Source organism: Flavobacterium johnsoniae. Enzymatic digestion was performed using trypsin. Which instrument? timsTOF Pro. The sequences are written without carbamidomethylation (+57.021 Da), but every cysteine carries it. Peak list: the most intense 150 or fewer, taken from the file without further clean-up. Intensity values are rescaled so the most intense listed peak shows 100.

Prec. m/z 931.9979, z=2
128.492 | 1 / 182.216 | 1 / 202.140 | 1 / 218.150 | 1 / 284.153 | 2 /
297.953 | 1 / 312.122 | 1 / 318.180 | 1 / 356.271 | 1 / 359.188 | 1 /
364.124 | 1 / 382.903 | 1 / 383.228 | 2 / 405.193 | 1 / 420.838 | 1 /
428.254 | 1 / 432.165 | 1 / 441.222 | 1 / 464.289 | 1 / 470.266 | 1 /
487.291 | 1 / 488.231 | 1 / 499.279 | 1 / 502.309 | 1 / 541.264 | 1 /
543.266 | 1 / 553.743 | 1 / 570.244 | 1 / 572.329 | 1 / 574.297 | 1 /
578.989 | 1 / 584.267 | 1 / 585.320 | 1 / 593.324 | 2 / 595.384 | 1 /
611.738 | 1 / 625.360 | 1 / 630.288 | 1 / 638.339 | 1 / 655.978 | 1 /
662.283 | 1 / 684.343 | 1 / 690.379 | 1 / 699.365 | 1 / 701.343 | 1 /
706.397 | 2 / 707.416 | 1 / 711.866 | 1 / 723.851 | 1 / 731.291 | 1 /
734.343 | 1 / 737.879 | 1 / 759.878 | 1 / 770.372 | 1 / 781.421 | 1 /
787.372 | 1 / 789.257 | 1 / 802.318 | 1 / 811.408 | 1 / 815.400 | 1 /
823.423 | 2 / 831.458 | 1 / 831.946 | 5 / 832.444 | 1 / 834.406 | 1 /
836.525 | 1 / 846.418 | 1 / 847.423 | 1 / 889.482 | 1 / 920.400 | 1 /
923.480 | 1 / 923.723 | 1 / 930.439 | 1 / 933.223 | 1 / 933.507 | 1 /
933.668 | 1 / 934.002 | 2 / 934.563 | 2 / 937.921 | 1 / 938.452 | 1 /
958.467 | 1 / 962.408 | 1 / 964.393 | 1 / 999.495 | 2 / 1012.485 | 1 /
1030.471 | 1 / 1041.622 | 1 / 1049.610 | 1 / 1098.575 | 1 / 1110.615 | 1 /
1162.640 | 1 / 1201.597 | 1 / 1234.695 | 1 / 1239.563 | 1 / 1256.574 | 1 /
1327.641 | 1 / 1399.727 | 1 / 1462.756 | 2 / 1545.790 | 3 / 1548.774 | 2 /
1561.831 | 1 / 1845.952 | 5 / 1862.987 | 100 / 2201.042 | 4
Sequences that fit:
1) SLTVNDANDVKIEFVAK	probable, 90%
PTMs: none
Chemical formula: C82H135N21O28
Calculated mass: 1861.9785 Da
Backbone bonds with an ion: 8 of 16
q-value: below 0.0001
From protein: Isocitrate dehydrogenase [NADP] (SAMN05444388_10679, A0A1M5PWD0)
Species: Flavobacterium johnsoniae
Fragment assignments:
ion	m/z
y2	218.150
b4-H2O	383.228
y4	464.289
y5	593.324
b7	701.343
y14 2+	781.421
b8	815.400
b15 2+	823.423
y15 2+	831.946
y15 2+ isotope	832.444
parent-NH3 2+	923.480
y10	1162.640
b13	1399.727
y13	1462.756
y14	1561.831
parent	1862.987